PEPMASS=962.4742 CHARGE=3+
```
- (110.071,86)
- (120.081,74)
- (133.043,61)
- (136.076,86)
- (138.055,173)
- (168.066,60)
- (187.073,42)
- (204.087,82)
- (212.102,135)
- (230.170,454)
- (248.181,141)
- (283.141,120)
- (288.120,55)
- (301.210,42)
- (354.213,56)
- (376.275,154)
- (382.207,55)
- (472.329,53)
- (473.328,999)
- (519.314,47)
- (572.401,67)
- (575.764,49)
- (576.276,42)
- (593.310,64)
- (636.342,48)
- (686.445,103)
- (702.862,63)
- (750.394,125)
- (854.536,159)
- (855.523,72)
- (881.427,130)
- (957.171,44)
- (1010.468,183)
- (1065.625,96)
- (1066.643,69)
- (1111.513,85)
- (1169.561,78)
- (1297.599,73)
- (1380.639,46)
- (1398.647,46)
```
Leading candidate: [TMT6plex]-VFC[Carbamidomethyl]NMETGETC[Carbamidomethyl]VYPNPANVPK[TMT6plex], 99%
PTMs: a TMT 6/10/11-plex tag on the N-terminus, carbamidomethylation on C3, carbamidomethylation on C11 and a TMT 6/10/11-plex tag on K21; Molecular formula: C120[13C]8H199N29[15N]2O38S3; Calculated mass: 2884.3964 Da; Intensity explained: 74%; Bonds covered: 13 of 20; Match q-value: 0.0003; Protein: Collagen alpha-1(II) chain (COL2A1, P02458); Protein's organism: Homo sapiens
Interpreted peaks: y1 at 376.275, y2 at 473.328, y3 at 572.401, y4 at 686.445, y6 at 854.536, y8 at 1065.625, b3 at 636.342, b4 at 750.394, b5 at 881.427, b6 at 1010.468, b7 at 1111.513, b9 at 1297.599, b10 at 1398.647, b10-H2O at 1380.639, internal-GE at 187.073, internal-PN at 212.102, internal-NPA at 283.141, internal-ETG at 288.120, internal-PNPANV at 593.310, imm. F at 120.081, imm. C(cam) at 133.043, imm. Y at 136.076, cleaved tag at 230.170

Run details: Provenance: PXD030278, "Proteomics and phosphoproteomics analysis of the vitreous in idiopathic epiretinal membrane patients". In terms of species, the sample is from Homo sapiens. Conditions of this sample: material: vitreous humor. Proteolytic enzyme: trypsin. Run on Orbitrap Exploris 480, fragmented with HCD.